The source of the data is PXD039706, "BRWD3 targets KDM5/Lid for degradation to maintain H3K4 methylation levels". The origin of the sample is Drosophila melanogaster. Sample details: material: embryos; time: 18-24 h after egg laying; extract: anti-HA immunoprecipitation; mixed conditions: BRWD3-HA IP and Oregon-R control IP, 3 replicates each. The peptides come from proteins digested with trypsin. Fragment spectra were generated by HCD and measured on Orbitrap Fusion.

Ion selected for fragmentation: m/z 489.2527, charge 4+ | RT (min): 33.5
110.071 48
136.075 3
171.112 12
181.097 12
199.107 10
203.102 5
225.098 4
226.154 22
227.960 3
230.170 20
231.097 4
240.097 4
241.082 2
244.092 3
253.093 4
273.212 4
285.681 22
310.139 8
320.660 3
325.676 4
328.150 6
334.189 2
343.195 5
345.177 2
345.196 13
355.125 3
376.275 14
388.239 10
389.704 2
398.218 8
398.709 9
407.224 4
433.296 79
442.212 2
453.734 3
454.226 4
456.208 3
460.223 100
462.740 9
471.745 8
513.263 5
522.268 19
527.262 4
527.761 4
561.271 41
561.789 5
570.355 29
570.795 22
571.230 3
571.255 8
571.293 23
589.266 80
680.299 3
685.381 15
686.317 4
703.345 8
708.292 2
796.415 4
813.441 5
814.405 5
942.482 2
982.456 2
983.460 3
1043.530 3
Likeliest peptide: DDEPK[+229.1629]PTEQDHGK[+229.1629]
Chance of being right: 99%
Intensity explained: 56%
Bond coverage: 8 of 12
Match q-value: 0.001
Observed mass: 1952.982 Da
Residues whose order the peaks leave open: D1-K5
Fragment matches: 433.296 (y2), 110.071 (immonium H), 570.355 (y3), 571.293 (y8²⁺ isotope), 570.795 (y8²⁺), 285.681 (y3²⁺), 230.170 (tag ion), 522.268 (y7²⁺), 685.381 (y4), 376.275 (y1), 181.097 (int. PT-H2O), 171.112 (int. PT-CO), 199.107 (int. PT), 462.740 (y6-H2O²⁺), 398.709 (b5-H2O²⁺), 471.745 (y6²⁺), 398.218 (y5-H2O²⁺), 310.139 (int. PTE-H2O), 328.150 (int. PTE), 513.263 (y7-H2O²⁺), 343.195 (y4²⁺), 561.789 (y8-H2O²⁺), 203.102 (int. TE-CO), 814.405 (b5), 813.441 (y5), 407.224 (y5²⁺), 231.097 (int. TE), 253.093 (int. DH), 225.098 (int. DH-CO), 456.208 (int. PTEQ), 244.092 (int. QD), 1043.530 (y7), 708.292 (int. PTEQDH), 334.189 (y4-H2O²⁺), 942.482 (y6)